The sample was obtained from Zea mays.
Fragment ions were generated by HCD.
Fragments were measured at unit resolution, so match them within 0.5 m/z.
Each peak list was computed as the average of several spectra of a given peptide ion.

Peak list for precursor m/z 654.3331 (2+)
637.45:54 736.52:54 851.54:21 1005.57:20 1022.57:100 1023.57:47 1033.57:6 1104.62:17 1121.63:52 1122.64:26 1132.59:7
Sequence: SVVNGDVYEGIR (prob. 90%)
Mods: none
Formula: C56H90N16O20
Order not fixed by the main ion series: S1-V2, N4-G5, Y8-R12
Fragment assignments: 637.45: y5+, 736.52: y6+, 851.54: y7+, 1005.57: y9-NH3+, 1022.57: y9+, 1023.57: y9+ 13C, 1104.62: y10-NH3+, 1121.63: y10+, 1122.64: y10+ 13C